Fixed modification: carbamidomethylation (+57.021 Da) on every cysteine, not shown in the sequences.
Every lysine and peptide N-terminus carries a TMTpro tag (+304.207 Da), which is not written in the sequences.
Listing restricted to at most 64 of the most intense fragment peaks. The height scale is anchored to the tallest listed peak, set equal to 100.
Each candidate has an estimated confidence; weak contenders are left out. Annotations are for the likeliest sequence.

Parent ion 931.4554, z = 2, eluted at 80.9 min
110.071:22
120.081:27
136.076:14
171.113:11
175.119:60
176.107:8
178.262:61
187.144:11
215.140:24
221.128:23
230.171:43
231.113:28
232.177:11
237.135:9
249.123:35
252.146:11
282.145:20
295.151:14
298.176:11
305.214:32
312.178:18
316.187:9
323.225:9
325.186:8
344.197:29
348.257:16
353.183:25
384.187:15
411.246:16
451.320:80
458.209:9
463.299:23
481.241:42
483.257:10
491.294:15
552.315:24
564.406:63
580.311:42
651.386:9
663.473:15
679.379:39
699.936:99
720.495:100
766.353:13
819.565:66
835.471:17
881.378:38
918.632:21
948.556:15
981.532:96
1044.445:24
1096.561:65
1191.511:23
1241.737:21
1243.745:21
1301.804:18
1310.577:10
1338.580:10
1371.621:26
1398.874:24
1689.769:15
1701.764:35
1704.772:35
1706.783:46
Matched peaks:
y1 +R	175.119
y2 +H	312.178
y3 +V	411.246
y7	981.532
y8 +D	1096.561
y10 +CD	1371.621
b1 +W	491.294
b3 +CD	766.353
b4 +D	881.378
b5 +Y	1044.445
b6 +F	1191.511
b7 +F	1338.580
y2-NH3	295.151
a1	463.299
a7	1310.577
int(YFF)	458.209
imm H	110.071
imm F	120.081
imm Y	136.076
tag ion	305.214
Possible peptides: {"WCDDYFFIVHR": "99%"}
Elemental formula: C82[13C]7H121N19[15N]2O21S | Precursor error: +1.1 ppm | Cleavages seen: 9 of 10 | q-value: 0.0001 | Protein's organism: Mus musculus | Observed mass: 1860.896 Da

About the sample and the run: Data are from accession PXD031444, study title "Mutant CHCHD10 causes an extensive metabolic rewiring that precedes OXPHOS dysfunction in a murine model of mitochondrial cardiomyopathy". Sample: Mus musculus. The study asks how mutant CHCHD10 drives metabolic rewiring and the mitochondrial integrated stress response in the heart before bioenergetic failure. Heart tissue from CHCHD10 knock-in mutant mice and wild-type controls was profiled by proteomics. The enzyme used for digestion was trypsin. Measured on Orbitrap Fusion Lumos (HCD).